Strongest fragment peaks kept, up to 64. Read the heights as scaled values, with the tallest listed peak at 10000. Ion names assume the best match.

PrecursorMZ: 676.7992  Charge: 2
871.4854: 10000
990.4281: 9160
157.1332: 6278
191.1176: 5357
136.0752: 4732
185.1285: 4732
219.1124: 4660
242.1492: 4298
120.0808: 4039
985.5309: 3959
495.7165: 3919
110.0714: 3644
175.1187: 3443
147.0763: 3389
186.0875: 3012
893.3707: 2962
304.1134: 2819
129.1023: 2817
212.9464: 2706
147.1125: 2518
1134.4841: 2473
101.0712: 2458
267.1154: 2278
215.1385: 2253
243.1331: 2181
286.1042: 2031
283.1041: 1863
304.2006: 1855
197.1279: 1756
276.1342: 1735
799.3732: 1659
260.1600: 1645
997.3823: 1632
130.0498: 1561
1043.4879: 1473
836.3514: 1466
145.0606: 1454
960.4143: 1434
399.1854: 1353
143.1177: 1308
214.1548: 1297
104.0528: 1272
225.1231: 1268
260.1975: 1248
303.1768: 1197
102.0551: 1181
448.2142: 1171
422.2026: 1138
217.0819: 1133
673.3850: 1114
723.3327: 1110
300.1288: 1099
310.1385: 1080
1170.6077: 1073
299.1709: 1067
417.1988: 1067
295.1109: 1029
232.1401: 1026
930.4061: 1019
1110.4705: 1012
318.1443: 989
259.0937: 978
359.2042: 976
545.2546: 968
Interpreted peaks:
y1: 175.1187
y2: 232.1401
y4: 448.2142
y8: 836.3514
y9: 893.3707
y10: 990.4281
y10^2+: 495.7165
y12: 1134.4841
b2: 219.1124
b3: 276.1342
a2: 191.1176
immonium E: 102.0551
immonium F: 120.0808
Top candidate: AFGSPGGGC[Carboxymethyl]ISEGR
Reliability: 99%
Modifications: carboxymethylation on C9
Theoretical neutral mass: 1351.5827 Da
Precursor error: +0.9 ppm
Explained intensity: 28%
Protein's organism: Callithrix jacchus
Observed mass: 1351.584 Da
Stretches of unproven order: A1-F2, G7-I10, S11-E12

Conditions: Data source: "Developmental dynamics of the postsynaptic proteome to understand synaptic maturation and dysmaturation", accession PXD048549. Species listed for the study: Callithrix jacchus and Mus musculus. The enzyme used for digestion was trypsin. Mass spectrometer Q Exactive HF-X, fragmentation HCD.